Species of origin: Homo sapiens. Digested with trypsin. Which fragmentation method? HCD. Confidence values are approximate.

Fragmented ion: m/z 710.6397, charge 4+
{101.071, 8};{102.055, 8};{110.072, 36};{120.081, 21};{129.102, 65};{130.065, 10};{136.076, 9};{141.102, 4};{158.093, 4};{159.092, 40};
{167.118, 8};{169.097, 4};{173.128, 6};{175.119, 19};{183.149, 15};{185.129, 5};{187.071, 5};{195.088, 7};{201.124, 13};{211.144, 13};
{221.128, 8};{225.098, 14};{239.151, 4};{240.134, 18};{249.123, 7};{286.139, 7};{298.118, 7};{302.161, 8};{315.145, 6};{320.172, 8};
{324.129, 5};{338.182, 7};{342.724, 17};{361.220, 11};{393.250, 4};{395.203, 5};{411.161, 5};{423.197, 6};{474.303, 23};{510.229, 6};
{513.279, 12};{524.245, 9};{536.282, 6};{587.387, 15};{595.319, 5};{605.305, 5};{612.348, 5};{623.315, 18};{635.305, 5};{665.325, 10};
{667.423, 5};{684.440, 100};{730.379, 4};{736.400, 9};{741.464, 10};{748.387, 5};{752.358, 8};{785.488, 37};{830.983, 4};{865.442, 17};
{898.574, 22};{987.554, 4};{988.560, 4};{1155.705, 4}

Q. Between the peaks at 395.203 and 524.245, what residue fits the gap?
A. The gap amounts to 129.042; the matching residue is glutamate (E) at residue mass 129.043.

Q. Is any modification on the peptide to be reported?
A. No, there is none to report.

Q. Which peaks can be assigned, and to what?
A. 175.119 y(1); 361.220 y(3); 474.303 y(4); 587.387 y(5); 684.440 y(6); 342.724 y(6)^2+; 785.488 y(7); 393.250 y(7)^2+; 898.574 y(8); 1155.705 y(10); 830.983 y(14)^2+; 201.124 b(2); 338.182 b(3); 395.203 b(4); 524.245 b(5); 623.315 b(6); 736.400 b(7); 865.442 b(8); 158.093 y(1)-17; 320.172 b(3)-18; 173.128 a(2); 595.319 a(6); 183.149 internal PL-28; 187.071 internal GE; 195.088 internal HG; 211.144 internal PL; 221.128 internal TF-28; 225.098 internal SH; 249.123 internal TF; 286.139 internal GEV; 315.145 internal WQ; 324.129 internal HGE; 411.161 internal SHGE; 423.197 internal HGEV; 101.071 Imm-Q; 102.055 Imm-E; 110.072 Imm-H; 120.081 Imm-F; 159.092 Imm-W

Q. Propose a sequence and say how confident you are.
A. ISHGEVLEWQKTFEEKLTPLLSVR, probability 0.99

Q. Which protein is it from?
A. Serrate RNA effector molecule homolog (SRRT, Q9BXP5), residues 654 to 677.

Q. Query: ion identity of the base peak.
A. Ion: y(6). m/z: 684.440. Corresponds to the last 6 residues (PLLSVR), charge 1+.

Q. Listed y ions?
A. y1, y3, y4, y5, y6, y7, y8, y10 and y14.